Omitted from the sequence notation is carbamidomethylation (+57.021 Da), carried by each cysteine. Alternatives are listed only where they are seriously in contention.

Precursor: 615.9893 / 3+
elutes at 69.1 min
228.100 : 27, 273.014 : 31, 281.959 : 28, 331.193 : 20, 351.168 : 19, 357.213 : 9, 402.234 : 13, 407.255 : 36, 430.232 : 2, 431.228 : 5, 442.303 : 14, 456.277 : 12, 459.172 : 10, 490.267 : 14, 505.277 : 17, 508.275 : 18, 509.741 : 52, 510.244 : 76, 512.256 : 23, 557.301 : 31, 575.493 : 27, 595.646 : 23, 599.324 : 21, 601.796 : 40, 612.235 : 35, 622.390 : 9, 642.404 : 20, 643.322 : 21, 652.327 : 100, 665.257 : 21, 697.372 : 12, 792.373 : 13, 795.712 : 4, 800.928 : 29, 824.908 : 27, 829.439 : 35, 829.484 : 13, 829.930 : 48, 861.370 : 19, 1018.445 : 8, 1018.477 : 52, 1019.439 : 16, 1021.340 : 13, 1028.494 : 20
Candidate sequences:
1. STGLAITALPEDFAFHR - 0.90
Mods: none; Cleavages seen: 7 of 16; Taxon: Chlamydomonas reinhardtii; Order not fixed by the main ion series: S1-T2, L4-A5, A8-L9, P10-E11, D12-R17
What each peak is:
| m/z | ion |
|---|---|
| 228.100 | b3-H2O |
| 357.213 | int(AITA) |
| 402.234 | a5 |
| 430.232 | b5 |
| 509.741 | y8^2 |
| 601.796 | y10^2 |
| 643.322 | y11-H2O^2 |
| 652.327 | y11^2 |
| 792.373 | y6 |
| 800.928 | y14^2 |
| 829.439 | y15^2 |
| 1018.477 | y8 |

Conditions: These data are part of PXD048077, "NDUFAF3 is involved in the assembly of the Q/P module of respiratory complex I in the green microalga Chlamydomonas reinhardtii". In terms of species, the sample is from Chlamydomonas reinhardtii. Sample details: material: purified mitochondria; extract: immunoprecipitation eluate. Enzyme used for proteolysis: trypsin. What were the spectra measured on? Q Exactive.